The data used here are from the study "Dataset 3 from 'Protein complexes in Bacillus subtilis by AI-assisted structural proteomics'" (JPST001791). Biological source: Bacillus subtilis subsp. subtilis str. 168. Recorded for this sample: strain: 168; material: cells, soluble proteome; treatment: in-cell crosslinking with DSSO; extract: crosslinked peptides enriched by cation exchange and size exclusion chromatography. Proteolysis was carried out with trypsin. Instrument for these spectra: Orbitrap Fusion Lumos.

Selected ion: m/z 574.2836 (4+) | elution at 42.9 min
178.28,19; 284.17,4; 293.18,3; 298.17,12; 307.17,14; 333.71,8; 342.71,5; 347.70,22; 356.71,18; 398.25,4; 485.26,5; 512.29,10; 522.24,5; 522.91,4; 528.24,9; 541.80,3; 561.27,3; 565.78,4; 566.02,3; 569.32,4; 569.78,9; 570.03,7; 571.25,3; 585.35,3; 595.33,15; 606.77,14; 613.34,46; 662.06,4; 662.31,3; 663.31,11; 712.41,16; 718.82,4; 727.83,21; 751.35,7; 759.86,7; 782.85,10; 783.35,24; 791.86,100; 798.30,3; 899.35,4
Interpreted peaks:
798.30,y6
899.35,y7 +T
571.25,y9^2 +NK
606.77,y10^2 +A
663.31,y11^2 +L
727.83,y12^2 +E
791.86,y13^2 +Q
528.24,y13^3
561.27,y14^3 +V
398.25,b4
512.29,b5 +N
613.34,b6 +T
307.17,b6^2
712.41,b7 +V
356.71,b7^2
485.26,b9^2 +QE
541.80,b10^2 +L
718.82,y12-18^2
759.86,y13-64^2
782.85,y13-18^2
783.35,y13-17^2
595.33,b6-18
298.17,b6-18^2
347.70,b7-18^2
585.35,a6
569.78,prec-18^4
570.03,prec-17^4
Peptide call: RAGINTVQELANKTEEDM(ox)MK (low) / RAGINTVQELANKTEEDMM(ox)K (low)
Source protein: DNA-directed RNA polymerase subunit alpha (rpoA, P20429); Protein's organism: Bacillus subtilis